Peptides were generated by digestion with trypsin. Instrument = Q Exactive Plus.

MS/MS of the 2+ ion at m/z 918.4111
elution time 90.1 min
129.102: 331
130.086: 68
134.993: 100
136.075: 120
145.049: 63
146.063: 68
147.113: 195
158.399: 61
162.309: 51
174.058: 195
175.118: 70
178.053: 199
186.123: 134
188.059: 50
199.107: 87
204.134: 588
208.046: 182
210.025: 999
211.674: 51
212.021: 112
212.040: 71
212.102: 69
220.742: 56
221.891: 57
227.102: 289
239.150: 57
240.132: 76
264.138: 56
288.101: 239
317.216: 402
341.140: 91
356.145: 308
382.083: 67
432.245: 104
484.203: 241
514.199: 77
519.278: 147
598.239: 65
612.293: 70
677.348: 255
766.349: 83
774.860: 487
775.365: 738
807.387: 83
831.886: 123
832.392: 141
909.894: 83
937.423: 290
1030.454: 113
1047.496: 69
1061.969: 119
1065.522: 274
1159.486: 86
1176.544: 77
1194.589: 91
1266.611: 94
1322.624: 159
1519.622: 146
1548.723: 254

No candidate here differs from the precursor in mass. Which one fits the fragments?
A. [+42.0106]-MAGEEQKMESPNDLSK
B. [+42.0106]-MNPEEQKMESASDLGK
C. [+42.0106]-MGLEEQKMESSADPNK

The answer is [+42.0106]-MNPEEQKMESASDLGK, option B. Matched fragment ions of the b and y series: 3 for A, 17 for B and 3 for C.

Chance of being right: 99%
Ion assignments: 129.102 [y1-H2O], 130.086 [y1-NH3], 146.063 [a1], 147.113 [y1], 174.058 [b1], 186.123 [y2-H2O], 199.107 [internal PE-CO], 204.134 [y2], 212.102 [internal NP], 227.102 [internal PE], 288.101 [b2], 317.216 [y3], 356.145 [internal PEE], 432.245 [y4], 484.203 [internal PEEQ], 514.199 [b4], 519.278 [y5], 677.348 [y7], 766.349 [y14-NH3²⁺], 774.860 [y14²⁺], 775.365 [y14²⁺ isotope], 831.886 [y15²⁺], 832.392 [y15²⁺ isotope], 909.894 [parent-NH3²⁺], 937.423 [y9], 1047.496 [y10-H2O], 1065.522 [y10], 1159.486 [b9], 1176.544 [y11-NH3], 1322.624 [y12], 1519.622 [b13], 1548.723 [y14]